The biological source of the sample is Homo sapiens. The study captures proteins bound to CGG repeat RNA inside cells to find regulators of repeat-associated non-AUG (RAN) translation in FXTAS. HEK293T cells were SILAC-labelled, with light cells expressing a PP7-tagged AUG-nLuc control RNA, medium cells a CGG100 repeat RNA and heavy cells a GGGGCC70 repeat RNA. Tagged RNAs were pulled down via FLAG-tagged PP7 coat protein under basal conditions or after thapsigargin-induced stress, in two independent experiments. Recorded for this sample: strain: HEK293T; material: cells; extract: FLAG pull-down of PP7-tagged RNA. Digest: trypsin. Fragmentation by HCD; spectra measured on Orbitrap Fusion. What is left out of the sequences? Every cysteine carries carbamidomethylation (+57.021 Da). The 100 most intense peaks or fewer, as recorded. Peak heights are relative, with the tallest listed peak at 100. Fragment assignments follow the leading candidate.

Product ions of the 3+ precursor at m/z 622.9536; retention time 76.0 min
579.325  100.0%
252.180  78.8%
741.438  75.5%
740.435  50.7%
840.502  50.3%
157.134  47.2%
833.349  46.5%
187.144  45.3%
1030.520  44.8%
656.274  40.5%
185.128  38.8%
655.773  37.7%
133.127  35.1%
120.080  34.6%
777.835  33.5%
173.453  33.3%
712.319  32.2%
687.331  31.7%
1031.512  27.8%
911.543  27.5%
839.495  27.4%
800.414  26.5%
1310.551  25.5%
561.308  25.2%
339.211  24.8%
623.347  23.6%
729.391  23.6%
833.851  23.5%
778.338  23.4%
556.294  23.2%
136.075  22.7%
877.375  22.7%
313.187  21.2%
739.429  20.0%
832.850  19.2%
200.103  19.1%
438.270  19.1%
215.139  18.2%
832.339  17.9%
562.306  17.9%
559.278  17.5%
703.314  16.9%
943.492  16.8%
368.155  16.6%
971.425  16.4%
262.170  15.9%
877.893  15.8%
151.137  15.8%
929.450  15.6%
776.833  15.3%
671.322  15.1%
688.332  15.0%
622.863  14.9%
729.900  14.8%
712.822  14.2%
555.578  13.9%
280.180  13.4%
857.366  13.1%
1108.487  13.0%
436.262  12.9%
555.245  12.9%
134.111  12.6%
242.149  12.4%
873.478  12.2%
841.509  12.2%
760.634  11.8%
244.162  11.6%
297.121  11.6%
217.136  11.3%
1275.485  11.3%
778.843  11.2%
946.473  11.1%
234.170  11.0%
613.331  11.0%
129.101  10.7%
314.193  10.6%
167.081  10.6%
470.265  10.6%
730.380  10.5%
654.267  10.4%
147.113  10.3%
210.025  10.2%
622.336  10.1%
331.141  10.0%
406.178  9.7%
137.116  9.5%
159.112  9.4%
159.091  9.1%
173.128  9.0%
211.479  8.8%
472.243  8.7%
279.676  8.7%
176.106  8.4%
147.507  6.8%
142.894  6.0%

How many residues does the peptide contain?
Its length is 16 residues.

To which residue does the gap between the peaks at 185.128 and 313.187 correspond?
The spacing comes out at 128.059. That corresponds to glutamine (Q), residue mass 128.059.

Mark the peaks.
a2+ (157.134) | y14-NH3++ (833.349) | b12++ (656.274) | b2+ (185.128) | y11++ (655.773) | y1-H2O+ (133.127) | Imm-F (120.080) | y13++ (777.835) | y12++ (712.319) | y11+ (1310.551) | y14-NH3++ 13C (833.851) | y13++ 13C (778.338) | y4+ (556.294) | y15++ (877.375) | b3+ (313.187) | y12-H2O++ (703.314) | y8+ (971.425) | y2-H2O+ (262.170) | y1+ (151.137) | y5+ (671.322) | y12++ 13C (712.822) | y2+ (280.180) | y7+ (857.366) | y9+ (1108.487) | y1-NH3+ (134.111) | y13++ 13C2 (778.843) | internal AQM (331.141)

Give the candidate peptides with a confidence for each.
LAQMISDHNDADFEEK[Label:2H(4)]
How sure: 99%

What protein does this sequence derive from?
Ubiquitin-associated protein 2-like (UBAP2L, Q14157), residues 38 to 53.

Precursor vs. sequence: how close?
The calculated m/z is 622.9541, so the error is -0.7 ppm.

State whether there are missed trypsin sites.
Zero missed sites.

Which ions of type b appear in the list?
b2, b3 and b12.